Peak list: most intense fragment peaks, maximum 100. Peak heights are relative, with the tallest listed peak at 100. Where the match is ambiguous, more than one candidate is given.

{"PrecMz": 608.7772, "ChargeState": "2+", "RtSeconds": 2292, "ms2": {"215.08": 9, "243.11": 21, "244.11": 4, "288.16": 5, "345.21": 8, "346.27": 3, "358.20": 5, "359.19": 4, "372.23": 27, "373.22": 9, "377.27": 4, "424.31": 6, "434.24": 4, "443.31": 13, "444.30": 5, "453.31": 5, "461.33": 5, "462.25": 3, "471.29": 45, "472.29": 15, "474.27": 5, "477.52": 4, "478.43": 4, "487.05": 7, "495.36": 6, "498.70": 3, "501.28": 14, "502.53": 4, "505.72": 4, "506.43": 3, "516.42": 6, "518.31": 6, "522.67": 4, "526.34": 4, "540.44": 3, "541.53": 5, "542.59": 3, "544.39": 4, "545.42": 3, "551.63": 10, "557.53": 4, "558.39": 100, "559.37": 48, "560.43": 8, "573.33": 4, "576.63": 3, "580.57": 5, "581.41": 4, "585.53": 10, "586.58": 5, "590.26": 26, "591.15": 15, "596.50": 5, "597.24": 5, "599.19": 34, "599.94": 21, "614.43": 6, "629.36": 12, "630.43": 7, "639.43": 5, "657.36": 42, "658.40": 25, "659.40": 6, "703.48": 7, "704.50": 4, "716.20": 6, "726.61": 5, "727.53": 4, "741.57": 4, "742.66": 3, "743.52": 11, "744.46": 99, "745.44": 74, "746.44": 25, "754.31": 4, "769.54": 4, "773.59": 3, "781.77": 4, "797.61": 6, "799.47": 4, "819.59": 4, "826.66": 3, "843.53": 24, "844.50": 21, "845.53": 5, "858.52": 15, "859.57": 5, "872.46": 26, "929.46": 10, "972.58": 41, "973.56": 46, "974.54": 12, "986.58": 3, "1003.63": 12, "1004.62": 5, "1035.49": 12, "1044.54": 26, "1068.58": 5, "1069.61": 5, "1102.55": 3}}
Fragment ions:
558.39	y9 2+
372.23	y5 2+
872.46	b8
1044.54	y8
858.52	y6
501.28	y3
1035.49	b9
743.52	y5
929.46	y7
345.21	y2
614.43	y4
859.57	y6 isotope
288.16	b3
474.27	b5
Candidates, best first:
* TADADELRYY (near certain, 99%)
Molecular formula: C53H77N13O20
Theoretical neutral mass: 1215.5408 Da
Matched intensity: 21%
Bond coverage: 9 of 9
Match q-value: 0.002
Neutral mass: 1215.540 Da
Peptide ends: one end was not made by the enzyme
Order not shown by the fragments: none

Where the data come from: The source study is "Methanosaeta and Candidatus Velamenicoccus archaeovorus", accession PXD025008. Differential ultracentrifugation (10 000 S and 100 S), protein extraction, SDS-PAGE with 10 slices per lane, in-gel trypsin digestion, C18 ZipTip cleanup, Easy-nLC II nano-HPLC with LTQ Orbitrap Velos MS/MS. Sample conditions: run type: fraction series; organism: Methanosaeta and Candidatus Velamenicoccus archaeovorus (enrichment culture); material: cells; medium: methanogenic medium with limonene as carbon source; fraction: gel slice 10. Digestion of the proteins employed trypsin. Peptides were fragmented with CID and the spectra were recorded on LTQ Orbitrap Velos. Fragment masses are of low resolution, good to about 0.5 m/z.